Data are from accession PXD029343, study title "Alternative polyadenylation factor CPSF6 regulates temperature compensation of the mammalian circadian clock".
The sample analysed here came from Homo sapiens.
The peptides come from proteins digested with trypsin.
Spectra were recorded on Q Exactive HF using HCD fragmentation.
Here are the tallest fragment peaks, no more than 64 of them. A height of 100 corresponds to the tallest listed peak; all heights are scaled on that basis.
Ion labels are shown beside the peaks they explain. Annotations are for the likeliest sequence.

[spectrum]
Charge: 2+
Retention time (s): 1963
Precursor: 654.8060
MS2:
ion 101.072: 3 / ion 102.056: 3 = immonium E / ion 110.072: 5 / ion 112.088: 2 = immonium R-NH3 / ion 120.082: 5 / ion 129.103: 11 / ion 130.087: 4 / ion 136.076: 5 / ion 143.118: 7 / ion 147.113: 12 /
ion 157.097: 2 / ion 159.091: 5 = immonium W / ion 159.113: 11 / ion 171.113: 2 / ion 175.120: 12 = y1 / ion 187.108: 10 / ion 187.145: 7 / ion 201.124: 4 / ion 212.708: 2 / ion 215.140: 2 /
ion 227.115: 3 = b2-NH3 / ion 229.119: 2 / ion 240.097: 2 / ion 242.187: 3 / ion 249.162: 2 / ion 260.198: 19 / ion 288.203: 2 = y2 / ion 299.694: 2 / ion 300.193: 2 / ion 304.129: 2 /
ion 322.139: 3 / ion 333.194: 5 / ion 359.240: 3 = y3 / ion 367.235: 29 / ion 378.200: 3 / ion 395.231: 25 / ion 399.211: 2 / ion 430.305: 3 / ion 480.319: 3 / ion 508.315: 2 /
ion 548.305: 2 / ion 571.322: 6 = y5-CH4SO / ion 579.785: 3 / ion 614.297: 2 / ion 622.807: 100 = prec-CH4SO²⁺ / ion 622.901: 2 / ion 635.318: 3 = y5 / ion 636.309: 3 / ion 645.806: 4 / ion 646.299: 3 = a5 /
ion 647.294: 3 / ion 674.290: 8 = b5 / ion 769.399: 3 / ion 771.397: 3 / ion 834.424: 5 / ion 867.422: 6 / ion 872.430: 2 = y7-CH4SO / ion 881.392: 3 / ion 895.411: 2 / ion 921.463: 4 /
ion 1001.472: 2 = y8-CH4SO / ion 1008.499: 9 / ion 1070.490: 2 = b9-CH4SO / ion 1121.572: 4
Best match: SREWDM(+15.99)EALR (confidence 0.90)
Molecular formula: C54H85N17O19S | Calculated mass: 1307.5928 Da | Mass error: +3.5 ppm | Intensity explained: 38% | Cleavages seen: 4 of 9 | Organism: Homo sapiens | Order not shown by the fragments: S1-D5, M6-E7